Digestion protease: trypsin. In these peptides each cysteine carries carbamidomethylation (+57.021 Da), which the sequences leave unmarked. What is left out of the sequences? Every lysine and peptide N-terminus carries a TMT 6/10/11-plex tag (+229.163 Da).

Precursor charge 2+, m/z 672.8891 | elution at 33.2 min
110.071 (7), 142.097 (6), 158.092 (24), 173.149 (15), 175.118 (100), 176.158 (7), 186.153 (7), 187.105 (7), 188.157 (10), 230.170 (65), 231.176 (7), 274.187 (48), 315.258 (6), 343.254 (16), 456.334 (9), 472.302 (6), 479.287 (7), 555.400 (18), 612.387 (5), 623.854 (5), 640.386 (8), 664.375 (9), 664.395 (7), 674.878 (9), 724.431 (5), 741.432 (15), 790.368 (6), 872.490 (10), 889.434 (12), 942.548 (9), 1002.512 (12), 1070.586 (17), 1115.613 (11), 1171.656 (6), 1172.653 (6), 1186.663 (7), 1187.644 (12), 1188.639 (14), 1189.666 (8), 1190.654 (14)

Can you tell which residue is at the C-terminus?
That is arginine (R).

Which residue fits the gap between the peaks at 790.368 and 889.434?
Measured gap 99.066 versus residue mass 99.068: a match to valine (V).

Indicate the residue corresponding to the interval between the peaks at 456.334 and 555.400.
The spacing comes out at 99.066. That corresponds to valine (V), residue mass 99.068.

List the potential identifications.
#1 IIVSEGNLDR (98%)

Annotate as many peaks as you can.
y1-NH3 = 158.092 | y1 = 175.118 | intact tag = 230.170 | a1 = 315.258 | b1 = 343.254 | b2 = 456.334 | b3 = 555.400 | precursor-NH3^2+ = 664.375 | y7 = 790.368 | y8 = 889.434 | b7 = 942.548 | y9 = 1002.512